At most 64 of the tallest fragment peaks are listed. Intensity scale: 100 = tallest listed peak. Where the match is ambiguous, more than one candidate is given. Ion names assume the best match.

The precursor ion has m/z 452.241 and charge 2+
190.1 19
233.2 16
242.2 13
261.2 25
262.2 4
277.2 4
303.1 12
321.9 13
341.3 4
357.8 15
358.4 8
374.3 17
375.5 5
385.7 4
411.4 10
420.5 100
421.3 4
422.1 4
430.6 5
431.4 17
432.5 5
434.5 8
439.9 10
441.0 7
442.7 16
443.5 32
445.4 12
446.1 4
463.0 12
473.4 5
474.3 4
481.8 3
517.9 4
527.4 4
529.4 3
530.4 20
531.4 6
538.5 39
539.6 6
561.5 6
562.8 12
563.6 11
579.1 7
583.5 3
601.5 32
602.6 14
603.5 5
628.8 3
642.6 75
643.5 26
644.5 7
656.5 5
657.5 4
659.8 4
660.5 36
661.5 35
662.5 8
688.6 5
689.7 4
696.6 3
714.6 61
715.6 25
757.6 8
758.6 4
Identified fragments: 431.4 -> y3 +FHK, 530.4 -> y4 +V, 601.5 -> y5 +A, 714.6 -> y6 +L, 357.8 -> y6++, 190.1 -> b1 +[Acetyl]-M[Oxidation], 303.1 -> b2 +L, 374.3 -> b3 +A, 473.4 -> b4 +V, 757.6 -> b6 +FH, 443.5 -> prec-H2O++, 375.5 -> b3 M+1, 432.5 -> y3 M+1, 531.4 -> y4 M+1, 602.6 -> y5 M+1, 715.6 -> y6 M+1, 758.6 -> b6 M+1
Rank 1: [Acetyl]-M[Oxidation]LAVFHK
Probability: 98%
Alternative assignments: none found
Formula: C42H66N10O10S; Observed mass: 902.467 Da; Order not fixed by the main ion series: F5-H6

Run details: The sample was taken from Selaginella moellendorffii. The digestion used trypsin. Instrument: Orbitrap Fusion Lumos. Fragments were measured at unit resolution, so match them within 0.5 m/z.